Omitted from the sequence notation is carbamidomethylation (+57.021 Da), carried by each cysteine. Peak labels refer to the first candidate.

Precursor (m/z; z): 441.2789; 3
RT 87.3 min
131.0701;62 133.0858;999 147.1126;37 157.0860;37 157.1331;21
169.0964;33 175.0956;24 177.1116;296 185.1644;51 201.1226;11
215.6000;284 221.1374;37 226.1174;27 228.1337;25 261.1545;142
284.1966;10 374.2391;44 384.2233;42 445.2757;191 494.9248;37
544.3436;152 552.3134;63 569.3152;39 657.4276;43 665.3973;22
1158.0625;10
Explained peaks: y1 +K (147.1126) | y2 +N (261.1545) | y3 +L (374.2391) | y4 +A (445.2757) | y5 +V (544.3436) | y6 +L (657.4276) | b2 +QV (228.1337) | b4 +GV (384.2233) | b6 +PA (552.3134) | b7 +L (665.3973) | int(LVA) (284.1966)
Putative peptide: QVGVPALLVALNK
Confidence: high, 99%
Lower-ranked matches: none close
Elemental formula: C61H108N16O16 | Precursor mass error: +1.5 ppm | Matched intensity: 28% | Bonds covered: 9 of 12 | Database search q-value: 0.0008 | Measured neutral mass: 1320.815 Da | Residues the ladder does not order: Q1-V2, G3-V4, P5-A6

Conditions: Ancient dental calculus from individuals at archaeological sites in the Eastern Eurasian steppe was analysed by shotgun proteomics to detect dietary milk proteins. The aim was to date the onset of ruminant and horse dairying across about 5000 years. Experimental condition: organism: Homo sapiens (ancient); material: dental calculus; extract: demineralized, SP3 protein extraction. Digested with trypsin. Tandem mass spectra were obtained on Q Exactive.